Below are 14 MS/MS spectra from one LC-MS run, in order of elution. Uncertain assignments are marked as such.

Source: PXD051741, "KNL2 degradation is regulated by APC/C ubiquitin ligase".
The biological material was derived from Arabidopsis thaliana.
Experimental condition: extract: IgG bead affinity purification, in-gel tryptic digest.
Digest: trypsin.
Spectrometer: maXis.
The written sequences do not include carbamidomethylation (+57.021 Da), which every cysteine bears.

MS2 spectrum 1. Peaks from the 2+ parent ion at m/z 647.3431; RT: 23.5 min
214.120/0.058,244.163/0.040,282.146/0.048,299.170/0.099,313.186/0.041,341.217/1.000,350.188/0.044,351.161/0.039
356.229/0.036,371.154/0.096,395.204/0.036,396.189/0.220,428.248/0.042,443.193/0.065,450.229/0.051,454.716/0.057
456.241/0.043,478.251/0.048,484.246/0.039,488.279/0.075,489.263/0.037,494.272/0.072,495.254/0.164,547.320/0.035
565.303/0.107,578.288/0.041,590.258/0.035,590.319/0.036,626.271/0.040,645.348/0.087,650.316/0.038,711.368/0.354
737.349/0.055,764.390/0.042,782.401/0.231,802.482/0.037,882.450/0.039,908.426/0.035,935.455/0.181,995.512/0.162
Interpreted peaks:
mz,ion
244.163,y2
341.217,y3
456.241,y4
711.368,y7
782.401,y8
995.512,y10
299.170,b3
764.390,y8-H2O
282.146,b3-NH3
395.204,b4-H2O
396.189,b4-NH3
494.272,b5-H2O
495.254,b5-NH3
565.303,b6-H2O
935.455,b10-H2O
214.120,internal-VN
313.186,internal-VNV
371.154,internal-PASD
Assignment: QAVNVAPASDPPK [99%]

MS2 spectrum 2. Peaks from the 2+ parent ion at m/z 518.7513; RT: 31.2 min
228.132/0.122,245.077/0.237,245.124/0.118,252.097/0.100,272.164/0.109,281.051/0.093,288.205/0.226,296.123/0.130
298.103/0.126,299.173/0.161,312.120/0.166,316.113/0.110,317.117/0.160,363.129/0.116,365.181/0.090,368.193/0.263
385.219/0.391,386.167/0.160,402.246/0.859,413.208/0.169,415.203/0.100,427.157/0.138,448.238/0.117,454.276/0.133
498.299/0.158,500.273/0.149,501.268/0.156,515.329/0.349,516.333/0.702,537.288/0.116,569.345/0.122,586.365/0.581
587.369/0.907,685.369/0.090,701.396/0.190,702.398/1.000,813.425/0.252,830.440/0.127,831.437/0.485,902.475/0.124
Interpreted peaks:
mz,ion
448.238,y4
296.123,b3-H2O
Assignment: DPTQFSVDK [60%]; alternatively another sequence or form [40%]

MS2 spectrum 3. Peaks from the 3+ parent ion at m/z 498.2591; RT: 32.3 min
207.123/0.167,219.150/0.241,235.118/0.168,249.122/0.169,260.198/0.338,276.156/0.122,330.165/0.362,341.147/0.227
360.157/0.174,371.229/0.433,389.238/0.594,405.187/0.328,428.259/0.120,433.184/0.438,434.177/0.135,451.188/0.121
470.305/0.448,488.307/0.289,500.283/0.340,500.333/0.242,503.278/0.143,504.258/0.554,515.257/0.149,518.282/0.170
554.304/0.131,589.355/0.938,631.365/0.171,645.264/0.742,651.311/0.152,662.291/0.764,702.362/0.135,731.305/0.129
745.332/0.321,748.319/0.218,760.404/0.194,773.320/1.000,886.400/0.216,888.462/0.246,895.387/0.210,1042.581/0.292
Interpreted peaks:
mz,ion
260.198,y2
389.238,y3
488.307,y4
589.355,y5
1042.581,y9
451.188,b4
371.229,y3-H2O
470.305,y4-H2O
433.184,b4-H2O
645.264,b6-H2O
773.320,b7-H2O
886.400,b8-H2O
207.123,internal-PH-CO
235.118,internal-PH
330.165,internal-TVE
341.147,internal-PDQ
Assignment: ESPHPDQITVEIK [90%]

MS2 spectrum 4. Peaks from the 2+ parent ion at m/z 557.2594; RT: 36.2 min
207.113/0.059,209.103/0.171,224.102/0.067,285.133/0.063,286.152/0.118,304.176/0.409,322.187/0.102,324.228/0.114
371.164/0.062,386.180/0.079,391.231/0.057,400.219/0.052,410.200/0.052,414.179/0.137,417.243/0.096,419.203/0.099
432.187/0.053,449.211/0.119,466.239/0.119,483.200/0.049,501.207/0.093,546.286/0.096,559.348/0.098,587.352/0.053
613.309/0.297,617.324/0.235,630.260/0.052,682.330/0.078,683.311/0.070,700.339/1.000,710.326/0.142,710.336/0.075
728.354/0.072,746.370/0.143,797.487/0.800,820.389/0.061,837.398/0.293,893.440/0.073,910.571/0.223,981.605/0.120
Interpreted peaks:
mz,ion
466.239,y3
613.309,y4
700.339,y5
837.398,y6
419.203,y6^2
414.179,b3
501.207,b4
286.152,y2-NH3
449.211,y3-NH3
682.330,y5-H2O
683.311,y5-NH3
410.200,y6-H2O^2
483.200,b4-H2O
630.260,b5-H2O
386.180,a3
285.133,internal-FH
Assignment: (ac)-SFHSFYQR [99%]

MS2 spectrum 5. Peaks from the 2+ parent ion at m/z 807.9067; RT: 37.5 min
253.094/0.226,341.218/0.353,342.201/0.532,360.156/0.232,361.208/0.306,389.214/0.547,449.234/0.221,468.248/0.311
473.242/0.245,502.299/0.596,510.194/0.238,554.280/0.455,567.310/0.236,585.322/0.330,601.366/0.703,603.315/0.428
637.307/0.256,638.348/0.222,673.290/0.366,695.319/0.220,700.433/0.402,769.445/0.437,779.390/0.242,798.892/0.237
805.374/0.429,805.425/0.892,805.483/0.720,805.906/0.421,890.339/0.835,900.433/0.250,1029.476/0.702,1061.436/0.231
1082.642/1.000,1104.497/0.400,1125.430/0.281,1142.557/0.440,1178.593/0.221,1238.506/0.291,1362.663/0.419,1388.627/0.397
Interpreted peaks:
mz,ion
900.433,y7
1029.476,y8
1142.557,y9
637.307,y10^2
1388.627,y11
342.201,b3
473.242,b4
798.892,precursor-H2O^2
Assignment: LIDMLECQHTNLK [90%]

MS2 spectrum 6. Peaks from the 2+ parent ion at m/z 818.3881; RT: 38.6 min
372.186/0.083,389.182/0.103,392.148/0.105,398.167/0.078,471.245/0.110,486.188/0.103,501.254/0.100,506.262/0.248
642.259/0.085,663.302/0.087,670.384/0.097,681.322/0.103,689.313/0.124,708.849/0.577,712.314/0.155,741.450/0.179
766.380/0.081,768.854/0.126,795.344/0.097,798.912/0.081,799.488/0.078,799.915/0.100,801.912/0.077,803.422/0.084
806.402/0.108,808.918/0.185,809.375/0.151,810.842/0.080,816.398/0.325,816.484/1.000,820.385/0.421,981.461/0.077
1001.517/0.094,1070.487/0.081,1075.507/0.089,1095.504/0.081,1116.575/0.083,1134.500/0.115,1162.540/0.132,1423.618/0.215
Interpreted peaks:
mz,ion
1075.507,y9
1162.540,y10
1423.618,y12
712.314,y12^2
768.854,y13^2
Assignment: VLTCSDFEHEIASK [90%]

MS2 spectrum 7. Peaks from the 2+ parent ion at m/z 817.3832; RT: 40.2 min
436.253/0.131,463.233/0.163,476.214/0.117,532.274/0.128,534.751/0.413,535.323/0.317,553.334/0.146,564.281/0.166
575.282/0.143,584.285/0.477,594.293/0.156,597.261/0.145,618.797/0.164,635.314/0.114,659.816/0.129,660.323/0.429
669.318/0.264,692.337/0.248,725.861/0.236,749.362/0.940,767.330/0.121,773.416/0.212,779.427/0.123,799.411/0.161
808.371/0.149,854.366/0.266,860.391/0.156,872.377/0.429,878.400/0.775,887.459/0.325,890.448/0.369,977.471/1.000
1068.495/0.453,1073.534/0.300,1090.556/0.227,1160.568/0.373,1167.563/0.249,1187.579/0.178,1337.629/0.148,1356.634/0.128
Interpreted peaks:
mz,ion
532.274,y4
660.323,y5
773.416,y6
887.459,y7
1073.534,y8
1160.568,y9
808.371,precursor-H2O^2
Assignment: SGSNQSWNIQDEIR [90%]

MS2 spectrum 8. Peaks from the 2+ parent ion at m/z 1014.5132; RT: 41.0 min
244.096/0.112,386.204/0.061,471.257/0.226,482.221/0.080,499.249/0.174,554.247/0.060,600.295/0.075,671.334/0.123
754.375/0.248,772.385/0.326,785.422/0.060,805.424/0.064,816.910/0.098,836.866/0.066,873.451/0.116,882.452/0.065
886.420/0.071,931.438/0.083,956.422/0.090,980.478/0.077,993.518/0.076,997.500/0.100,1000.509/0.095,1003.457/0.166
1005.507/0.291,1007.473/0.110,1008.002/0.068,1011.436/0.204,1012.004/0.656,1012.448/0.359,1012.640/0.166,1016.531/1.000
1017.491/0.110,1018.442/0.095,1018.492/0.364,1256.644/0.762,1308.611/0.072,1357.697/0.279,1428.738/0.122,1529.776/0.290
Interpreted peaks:
mz,ion
1256.644,y11
1357.697,y12
1428.738,y13
1529.776,y14
244.096,b2
499.249,b5
600.295,b6
671.334,b7
772.385,b8
482.221,b5-NH3
754.375,b8-H2O
980.478,b10-H2O
471.257,a5
1005.507,precursor-H2O^2
Assignment: DQVGVTATPESQQQIELGK [90%]

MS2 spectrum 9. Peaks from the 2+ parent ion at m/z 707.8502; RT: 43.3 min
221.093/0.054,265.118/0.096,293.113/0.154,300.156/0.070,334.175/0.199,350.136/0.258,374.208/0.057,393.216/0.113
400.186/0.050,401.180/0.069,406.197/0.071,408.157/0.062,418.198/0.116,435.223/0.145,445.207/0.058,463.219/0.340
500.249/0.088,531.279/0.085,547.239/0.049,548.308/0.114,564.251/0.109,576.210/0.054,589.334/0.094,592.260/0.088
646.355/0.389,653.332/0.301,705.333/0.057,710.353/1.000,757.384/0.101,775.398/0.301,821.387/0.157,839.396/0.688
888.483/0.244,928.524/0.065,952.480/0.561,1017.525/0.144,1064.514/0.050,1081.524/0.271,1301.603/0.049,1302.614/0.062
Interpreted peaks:
mz,ion
393.216,y3
653.332,y5
710.353,y6
839.396,y7
952.480,y8
1081.524,y9
1301.603,y11
334.175,b3
463.219,b4
589.334,y5-CH4SO
646.355,y6-CH4SO
775.398,y7-CH4SO
821.387,y7-H2O
888.483,y8-CH4SO
1017.525,y9-CH4SO
445.207,b4-H2O
435.223,a4
221.093,internal-GY
265.118,internal-YE-CO
293.113,internal-YE
300.156,internal-LEG
350.136,internal-GYE
406.197,internal-YEL
408.157,internal-PYM(ox)
1302.614,y11 isotope
Assignment: LGYELEGPYM(ox)VK [99%]

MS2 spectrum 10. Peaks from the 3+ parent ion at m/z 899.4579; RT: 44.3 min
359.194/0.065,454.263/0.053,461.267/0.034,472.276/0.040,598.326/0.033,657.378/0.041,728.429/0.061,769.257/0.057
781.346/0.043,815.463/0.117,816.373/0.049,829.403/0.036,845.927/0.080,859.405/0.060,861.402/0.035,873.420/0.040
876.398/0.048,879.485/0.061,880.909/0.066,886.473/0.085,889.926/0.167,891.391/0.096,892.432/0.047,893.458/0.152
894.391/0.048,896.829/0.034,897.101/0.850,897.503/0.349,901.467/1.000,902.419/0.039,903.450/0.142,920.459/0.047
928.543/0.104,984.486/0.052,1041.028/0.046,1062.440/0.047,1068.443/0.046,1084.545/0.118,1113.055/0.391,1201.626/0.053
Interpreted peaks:
mz,ion
886.473,y9
1201.626,y12
920.459,y19^2
984.486,y20^2
1041.028,y21^2
1084.545,y22^2
1113.055,y23^2
359.194,b4
472.276,b5
454.263,b5-H2O
893.458,precursor-H2O^3
Assignment: LGTSIGSLQAGTAHSNPFAGQSLASAPR [90%]

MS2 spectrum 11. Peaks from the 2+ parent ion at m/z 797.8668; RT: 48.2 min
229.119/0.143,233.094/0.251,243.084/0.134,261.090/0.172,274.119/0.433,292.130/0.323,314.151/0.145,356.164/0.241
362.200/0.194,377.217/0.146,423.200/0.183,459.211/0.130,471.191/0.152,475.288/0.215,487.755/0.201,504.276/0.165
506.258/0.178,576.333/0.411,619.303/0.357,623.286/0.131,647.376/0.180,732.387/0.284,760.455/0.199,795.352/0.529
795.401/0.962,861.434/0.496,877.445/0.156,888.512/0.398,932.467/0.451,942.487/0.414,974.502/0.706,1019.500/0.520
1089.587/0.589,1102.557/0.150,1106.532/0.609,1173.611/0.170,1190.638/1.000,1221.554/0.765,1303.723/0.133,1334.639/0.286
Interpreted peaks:
mz,ion
504.276,y4
619.303,y5
732.387,y6
861.434,y7
932.467,y8
1019.500,y9
1106.532,y10
1221.554,y11
1334.639,y12
261.090,b2
356.164,b3-H2O
471.191,b4-H2O
233.094,a2
Assignment: EMIDSSAELDSLER [99%]

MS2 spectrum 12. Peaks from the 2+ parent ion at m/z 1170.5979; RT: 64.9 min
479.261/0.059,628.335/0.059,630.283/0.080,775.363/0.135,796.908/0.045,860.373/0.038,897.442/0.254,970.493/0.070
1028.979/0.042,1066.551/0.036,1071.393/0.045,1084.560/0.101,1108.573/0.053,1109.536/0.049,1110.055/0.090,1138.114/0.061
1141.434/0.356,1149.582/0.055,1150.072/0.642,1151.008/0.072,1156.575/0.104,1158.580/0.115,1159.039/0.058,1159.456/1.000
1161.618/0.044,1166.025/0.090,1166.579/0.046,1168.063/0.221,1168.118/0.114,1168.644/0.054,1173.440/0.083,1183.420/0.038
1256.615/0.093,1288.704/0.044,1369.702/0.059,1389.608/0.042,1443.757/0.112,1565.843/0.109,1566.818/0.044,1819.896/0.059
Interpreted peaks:
mz,ion
630.283,y6
897.442,y9
1256.615,y12
1369.702,y13
1565.843,y15
628.335,b7
775.363,b8
1084.560,b11
1443.757,b14
1066.551,b11-H2O
Assignment: EGAVSALM(ox)PVLPYVPVAPDAGDR [90%]

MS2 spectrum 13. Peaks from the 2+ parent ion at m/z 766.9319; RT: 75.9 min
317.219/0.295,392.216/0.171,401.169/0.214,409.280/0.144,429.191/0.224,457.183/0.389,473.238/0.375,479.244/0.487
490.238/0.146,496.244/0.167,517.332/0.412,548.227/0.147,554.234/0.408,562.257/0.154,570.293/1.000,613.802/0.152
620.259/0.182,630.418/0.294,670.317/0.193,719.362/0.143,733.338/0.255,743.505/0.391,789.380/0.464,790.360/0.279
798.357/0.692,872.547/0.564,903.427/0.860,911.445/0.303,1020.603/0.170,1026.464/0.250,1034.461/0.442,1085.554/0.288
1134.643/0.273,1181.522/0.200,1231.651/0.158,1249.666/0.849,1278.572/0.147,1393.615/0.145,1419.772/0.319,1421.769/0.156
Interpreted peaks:
mz,ion
317.219,y3
517.332,y5
630.418,y6
743.505,y7
872.547,y8
1134.643,y10
1249.666,y11
1419.772,y13
790.360,b7
1231.651,y11-H2O
496.244,b5-H2O
401.169,internal-GIDD
Assignment: IGIDDFELLTVIGK [99%]

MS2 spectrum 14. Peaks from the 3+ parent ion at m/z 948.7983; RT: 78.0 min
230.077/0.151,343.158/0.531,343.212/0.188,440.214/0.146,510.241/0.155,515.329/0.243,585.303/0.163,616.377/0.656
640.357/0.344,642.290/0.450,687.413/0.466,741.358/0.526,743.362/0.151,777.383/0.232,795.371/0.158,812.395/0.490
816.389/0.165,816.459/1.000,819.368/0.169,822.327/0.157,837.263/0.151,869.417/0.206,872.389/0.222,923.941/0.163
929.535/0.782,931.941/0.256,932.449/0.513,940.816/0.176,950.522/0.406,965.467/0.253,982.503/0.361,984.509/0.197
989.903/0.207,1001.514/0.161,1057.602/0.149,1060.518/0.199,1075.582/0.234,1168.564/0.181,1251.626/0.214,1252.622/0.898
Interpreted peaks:
mz,ion
515.329,y4
616.377,y5
687.413,y6
816.459,y7
929.535,y8
1057.602,y9
931.941,y16^2
1251.626,y23^2
230.077,b2
343.158,b3
440.214,b4
642.290,b6
741.358,b7
812.395,b8
869.417,b9
982.503,b10
1168.564,b11
795.371,b8-NH3
965.467,b10-NH3
932.449,y16^2 isotope
Assignment: DNLPAMVAGIWSEDSNSQLEATNLLR [99%]